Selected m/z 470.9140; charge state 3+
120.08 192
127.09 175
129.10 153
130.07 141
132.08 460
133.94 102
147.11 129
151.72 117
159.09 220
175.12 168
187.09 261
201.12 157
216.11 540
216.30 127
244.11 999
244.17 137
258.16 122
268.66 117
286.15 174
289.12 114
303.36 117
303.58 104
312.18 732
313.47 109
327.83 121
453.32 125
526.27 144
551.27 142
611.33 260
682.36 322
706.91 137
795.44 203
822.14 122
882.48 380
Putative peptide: GWVWSLAALDHR (99%)
PTMs: none
Matched intensity: 55%
From protein: F-box/WD repeat-containing protein 9 (FBXW9, Q2T9T9)
Residues: 227-238
Protein's organism: Bos taurus
Measured neutral mass: 1409.720 Da
Order not fixed by the main ion series: G1-W2, V3-W4, S5-L6, A8-D10
Matched peaks:
y1	175.12
y2	312.18
y5	611.33
y6	682.36
y8	882.48
b2	244.11
y9-NH3++	526.27
a2	216.11
internal-SL	201.12
internal-WV-CO	258.16
internal-WV	286.15
Imm-W	159.09

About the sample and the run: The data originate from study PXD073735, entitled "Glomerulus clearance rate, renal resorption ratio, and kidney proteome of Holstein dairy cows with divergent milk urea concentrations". Sample: Bos taurus. The sample: strain: German Holstein; material: kidney cortex and medulla; medium: total mixed ration, 15% crude protein. Cleaved with trypsin. The measurements were made on Q Exactive HF.